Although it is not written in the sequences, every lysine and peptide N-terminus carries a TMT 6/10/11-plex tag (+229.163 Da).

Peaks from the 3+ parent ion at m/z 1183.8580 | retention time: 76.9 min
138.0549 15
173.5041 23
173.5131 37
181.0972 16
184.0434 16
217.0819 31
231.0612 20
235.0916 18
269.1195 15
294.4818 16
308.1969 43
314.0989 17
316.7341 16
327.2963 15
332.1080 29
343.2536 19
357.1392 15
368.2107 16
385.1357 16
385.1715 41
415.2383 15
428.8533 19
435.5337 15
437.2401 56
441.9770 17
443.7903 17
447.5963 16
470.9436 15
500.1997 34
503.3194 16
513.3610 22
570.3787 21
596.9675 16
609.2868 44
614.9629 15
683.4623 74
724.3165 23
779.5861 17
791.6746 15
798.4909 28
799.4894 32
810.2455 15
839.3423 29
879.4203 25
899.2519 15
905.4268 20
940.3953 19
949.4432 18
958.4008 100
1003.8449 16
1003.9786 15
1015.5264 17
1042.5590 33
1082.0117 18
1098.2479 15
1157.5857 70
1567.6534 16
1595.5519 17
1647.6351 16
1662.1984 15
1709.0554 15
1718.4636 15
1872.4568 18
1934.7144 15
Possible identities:
  LGLGIDEDDPTADDTSAAVTEEM[+15.9949]PPLEGDDDT 85%
  LGLGIDEDDP[+15.9949]TADDTSAAVTEEMPPLEGDDDT 5%
The fragments leave the site open.
Modifications: oxidation on M23 | Molecular formula: C143[13C]4H230N33[15N]O65S | Monoisotopic mass: 3548.5562 Da | Precursor error: -1.1 ppm | Bond coverage: 9 of 31 | From protein: Heat shock protein HSP 90-alpha (HSP90AA1, P07900) | Residues: 694-725 | Taxon: Homo sapiens | Precursor neutral mass: 3548.552 Da | Termini: one end was not made by the enzyme
Fragment ions under the best match: 235.0916 [y2], 958.4008 [y9], 343.2536 [b1], 513.3610 [b3], 570.3787 [b4], 683.4623 [b5], 798.4909 [b6], 1042.5590 [b8], 1157.5857 [b9], 217.0819 [y2-H2O], 332.1080 [y3-H2O], 940.3953 [y9-H2O], 308.1969 [int PPL], 385.1715 [int DPTA], 437.2401 [int PPLE], 500.1997 [int PTADD], 609.2868 [int PPLEGD]

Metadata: Species of origin: Homo sapiens. Recorded for this sample: material: pituitary tumour tissue; clinical group: non-functioning pituitary tumour; extract: TiO2 phosphopeptide enrichment; tmt channels: non-invasive/non-recurrent (126), invasive (127, 129), recurrent (130); fraction: bRPLC fraction 10. Protease used: trypsin. Acquisition: HCD on LTQ Orbitrap.